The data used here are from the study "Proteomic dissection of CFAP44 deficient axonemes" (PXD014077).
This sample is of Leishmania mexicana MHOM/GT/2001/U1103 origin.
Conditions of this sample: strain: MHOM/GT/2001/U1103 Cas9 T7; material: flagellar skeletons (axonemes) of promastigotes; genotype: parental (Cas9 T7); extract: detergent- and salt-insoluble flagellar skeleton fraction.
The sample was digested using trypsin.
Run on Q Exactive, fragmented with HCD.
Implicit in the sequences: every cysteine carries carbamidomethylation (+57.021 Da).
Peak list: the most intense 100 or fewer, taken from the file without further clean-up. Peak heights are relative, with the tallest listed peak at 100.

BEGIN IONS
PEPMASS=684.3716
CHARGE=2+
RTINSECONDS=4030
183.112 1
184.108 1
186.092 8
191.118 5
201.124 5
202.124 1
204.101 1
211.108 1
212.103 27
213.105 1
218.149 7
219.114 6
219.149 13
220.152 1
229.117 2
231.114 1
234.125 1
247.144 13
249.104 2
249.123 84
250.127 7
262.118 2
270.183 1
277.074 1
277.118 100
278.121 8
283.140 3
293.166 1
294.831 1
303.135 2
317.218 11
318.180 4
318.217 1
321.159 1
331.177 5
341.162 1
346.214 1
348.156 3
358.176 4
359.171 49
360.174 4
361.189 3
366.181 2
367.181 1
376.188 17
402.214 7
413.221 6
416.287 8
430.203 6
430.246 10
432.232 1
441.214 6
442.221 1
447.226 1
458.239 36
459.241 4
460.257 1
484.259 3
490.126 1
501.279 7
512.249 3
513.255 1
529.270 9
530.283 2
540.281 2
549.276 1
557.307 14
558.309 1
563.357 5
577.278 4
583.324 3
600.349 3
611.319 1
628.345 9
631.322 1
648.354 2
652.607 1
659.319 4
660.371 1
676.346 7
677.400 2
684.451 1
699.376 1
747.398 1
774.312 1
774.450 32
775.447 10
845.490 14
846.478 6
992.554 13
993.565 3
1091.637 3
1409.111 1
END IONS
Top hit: FEVFAPNFVVAK
Probability: 0.99
Other contenders: n/a
Mods: none
Elemental formula: C68H98N14O16
Theoretical neutral mass: 1366.7285 Da
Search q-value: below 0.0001
Order taken from the database: F1-E2, A11-K12
What each peak is: 184.11 = PN-CO internal, 191.12 = FA-CO internal, 201.12 = y2-NH3, 202.12 = y2-NH3 M+1, 211.11 = EV-H2O internal, 212.10 = PN internal, 213.11 = PN internal M+1, 218.15 = y2, 219.11 = FA internal, 219.15 = VF-CO internal, 220.15 = VF-CO internal M+1, 229.12 = EV internal, 234.13 = NF-CO internal, 247.14 = VF internal, 249.12 = a2, 250.13 = a2 M+1, 262.12 = NF internal, 270.18 = VVA internal, 277.12 = b2, 278.12 = b2 M+1, 283.14 = APN internal, 317.22 = y3, 318.18 = VFA internal, 346.21 = FVV internal, 358.18 = b3-H2O, 359.17 = PNF internal, 360.17 = PNF internal M+1, 361.19 = NFV internal, 376.19 = b3, 416.29 = y4, 447.23 = EVFA internal, 458.24 = PNFV internal, 459.24 = PNFV internal M+1, 460.26 = NFVV internal, 557.31 = PNFVV internal, 558.31 = PNFVV internal M+1, 563.36 = y5, 628.35 = PNFVVA internal, 660.37 = y6-NH3, 677.40 = y6, 774.45 = y7, 775.45 = y7 M+1, 845.49 = y8, 992.55 = y9, 993.57 = y9 M+1, 1091.64 = y10